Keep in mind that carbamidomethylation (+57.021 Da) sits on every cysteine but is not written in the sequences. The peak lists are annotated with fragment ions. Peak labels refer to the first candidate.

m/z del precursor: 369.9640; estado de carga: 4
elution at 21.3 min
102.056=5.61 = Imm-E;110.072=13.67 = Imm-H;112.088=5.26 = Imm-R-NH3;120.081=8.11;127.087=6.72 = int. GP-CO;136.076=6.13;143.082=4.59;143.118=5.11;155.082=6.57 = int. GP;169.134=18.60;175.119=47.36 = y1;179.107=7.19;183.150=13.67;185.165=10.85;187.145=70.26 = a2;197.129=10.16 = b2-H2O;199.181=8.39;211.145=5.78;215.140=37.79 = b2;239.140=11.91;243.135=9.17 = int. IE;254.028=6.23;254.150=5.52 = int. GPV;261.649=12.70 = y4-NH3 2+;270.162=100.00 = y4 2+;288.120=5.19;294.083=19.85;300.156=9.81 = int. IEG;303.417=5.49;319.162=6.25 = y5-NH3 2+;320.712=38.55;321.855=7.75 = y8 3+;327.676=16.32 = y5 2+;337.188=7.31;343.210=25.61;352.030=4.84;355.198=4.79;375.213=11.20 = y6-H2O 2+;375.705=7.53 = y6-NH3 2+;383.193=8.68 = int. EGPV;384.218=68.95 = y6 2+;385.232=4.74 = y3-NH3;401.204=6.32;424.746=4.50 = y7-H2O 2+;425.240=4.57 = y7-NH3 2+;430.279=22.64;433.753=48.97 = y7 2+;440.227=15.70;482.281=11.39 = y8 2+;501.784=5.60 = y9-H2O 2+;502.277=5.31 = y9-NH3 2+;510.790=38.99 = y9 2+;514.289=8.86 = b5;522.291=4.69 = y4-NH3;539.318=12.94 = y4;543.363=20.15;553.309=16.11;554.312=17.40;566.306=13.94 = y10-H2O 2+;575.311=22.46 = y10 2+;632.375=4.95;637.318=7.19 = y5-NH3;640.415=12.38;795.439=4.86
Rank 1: TLIEGPVLDHARR
Reliability: almost certain, 99%
Lower-ranked matches: none in contention
PTMs: none; Precursor mass error: +4.1 ppm; Backbone bonds with an ion: 9 of 12; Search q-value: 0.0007; Protein: Acetylornithine aminotransferase (argD, A0A0S4KP51); Location: 298-310; Organism: Candidatus Nitrospira; Measured neutral mass: 1475.827 Da; Order not shown by the fragments: T1-L2, H10-R12

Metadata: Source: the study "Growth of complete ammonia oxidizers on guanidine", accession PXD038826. Sample source (organism): Candidatus Nitrospira inopinata. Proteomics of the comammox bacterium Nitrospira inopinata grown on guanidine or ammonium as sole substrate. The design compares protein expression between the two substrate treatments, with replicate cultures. The digesting enzyme was trypsin. Mass spectrometer: Q Exactive HF. Fragmentation method: HCD.